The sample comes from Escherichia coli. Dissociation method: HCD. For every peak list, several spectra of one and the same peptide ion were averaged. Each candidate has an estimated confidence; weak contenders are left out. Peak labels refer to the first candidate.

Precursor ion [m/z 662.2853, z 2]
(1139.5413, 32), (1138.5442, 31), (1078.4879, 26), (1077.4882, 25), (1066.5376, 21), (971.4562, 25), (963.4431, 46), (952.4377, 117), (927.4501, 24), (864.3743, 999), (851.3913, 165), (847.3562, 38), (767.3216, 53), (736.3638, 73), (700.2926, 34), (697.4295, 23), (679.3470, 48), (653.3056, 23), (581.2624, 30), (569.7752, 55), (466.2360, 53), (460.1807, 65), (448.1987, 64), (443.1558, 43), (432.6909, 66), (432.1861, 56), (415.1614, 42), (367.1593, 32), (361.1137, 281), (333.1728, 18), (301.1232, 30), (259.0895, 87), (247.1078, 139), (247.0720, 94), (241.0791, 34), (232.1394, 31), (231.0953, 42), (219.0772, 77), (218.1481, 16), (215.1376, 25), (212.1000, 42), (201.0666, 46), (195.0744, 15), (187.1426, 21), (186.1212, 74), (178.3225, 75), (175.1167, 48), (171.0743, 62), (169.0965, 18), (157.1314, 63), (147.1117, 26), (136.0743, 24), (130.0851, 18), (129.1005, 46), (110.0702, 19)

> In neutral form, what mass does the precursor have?
By the relation M = (m/z − 1.00728) × 2, M is 1322.556 Da.

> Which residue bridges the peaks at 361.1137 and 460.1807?
With a residue mass of 99.0684, valine (V) matches the gap of 99.0670.

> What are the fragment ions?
[(175.1167, "y1 +R"), (466.2360, "y3 +QY"), (581.2624, "y4 +D"), (767.3216, "y6 +GE"), (864.3743, "y7 +P"), (432.6909, "y7²⁺"), (963.4431, "y8 +V"), (1077.4882, "y9 +N"), (247.0720, "b2 +N(+0.98)M"), (361.1137, "b3 +N"), (460.1807, "b4 +V"), (847.3562, "y7-NH3"), (443.1558, "b4-NH3"), (219.0772, "a2"), (432.1861, "a4"), (136.0743, "Imm-Y"), (1078.4879, "y9+i")]

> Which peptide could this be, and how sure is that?
N(+0.98)MNVPGEDQYR - high

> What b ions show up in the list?
b2, b3 and b4.

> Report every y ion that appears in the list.
y1, y3, y4, y6, y7, y8 and y9.